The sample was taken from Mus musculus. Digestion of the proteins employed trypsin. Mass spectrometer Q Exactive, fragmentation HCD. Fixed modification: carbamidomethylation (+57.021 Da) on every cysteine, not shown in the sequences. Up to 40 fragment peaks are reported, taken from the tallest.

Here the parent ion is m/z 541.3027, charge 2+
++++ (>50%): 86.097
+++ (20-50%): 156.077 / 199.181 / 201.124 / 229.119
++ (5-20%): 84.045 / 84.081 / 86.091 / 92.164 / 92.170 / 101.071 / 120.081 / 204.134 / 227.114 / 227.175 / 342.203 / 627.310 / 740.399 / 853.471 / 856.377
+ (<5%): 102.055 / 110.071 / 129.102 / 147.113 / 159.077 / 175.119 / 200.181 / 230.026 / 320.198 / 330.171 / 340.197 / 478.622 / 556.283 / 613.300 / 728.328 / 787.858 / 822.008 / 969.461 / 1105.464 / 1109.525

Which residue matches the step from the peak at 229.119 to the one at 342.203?
Between the peaks lies a gap of 113.084, matching leucine or isoleucine (L/I), for which the residue mass is 113.084.

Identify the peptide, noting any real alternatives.
DIILATDLAH (99%)

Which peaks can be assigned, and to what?
86.10 imm. L/I, 110.07 imm. H, 156.08 y1, 199.18 internal II-CO, 201.12 a2, 227.11 y2, 227.18 internal II, 229.12 b2, 340.20 y3, 342.20 b3, 627.31 y6, 740.40 y7, 853.47 y8